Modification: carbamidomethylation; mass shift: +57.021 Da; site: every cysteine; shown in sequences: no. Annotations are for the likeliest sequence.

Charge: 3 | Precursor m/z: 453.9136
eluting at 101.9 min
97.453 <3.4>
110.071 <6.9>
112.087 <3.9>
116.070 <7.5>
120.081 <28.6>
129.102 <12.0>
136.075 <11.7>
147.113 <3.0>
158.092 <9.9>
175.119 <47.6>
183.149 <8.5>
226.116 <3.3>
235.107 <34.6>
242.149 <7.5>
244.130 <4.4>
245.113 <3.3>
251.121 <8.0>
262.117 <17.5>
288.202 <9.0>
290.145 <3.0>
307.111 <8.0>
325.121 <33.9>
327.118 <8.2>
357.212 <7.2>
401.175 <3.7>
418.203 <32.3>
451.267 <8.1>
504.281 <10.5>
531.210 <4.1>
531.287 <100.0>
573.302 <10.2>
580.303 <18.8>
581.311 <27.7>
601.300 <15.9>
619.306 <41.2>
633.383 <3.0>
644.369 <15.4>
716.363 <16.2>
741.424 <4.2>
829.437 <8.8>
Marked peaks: 175.119 [y1+], 290.145 [y2+], 418.203 [y3+], 531.287 [y4+], 644.369 [y5+], 741.424 [y6+], 244.130 [b2+], 357.212 [b3+], 504.281 [b4+], 619.306 [b5+], 716.363 [b6+], 829.437 [b7+], 158.092 [y1-NH3+], 401.175 [y3-NH3+], 226.116 [b2-H2O+], 601.300 [b5-H2O+], 242.149 [IQ internal], 112.087 [imm. R-NH3], 120.081 [imm. F]
Proposed peptide: KDLFDPIIQDR
Posterior probability: 0.99
Modified residues: none; Formula: C61H98N16O19; Precursor mass error: -0.3 ppm; Precursor neutral mass: 1358.719 Da; Termini: one end was not made by the enzyme

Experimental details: enzyme=trypsin. The measurements were made on Q Exactive Plus.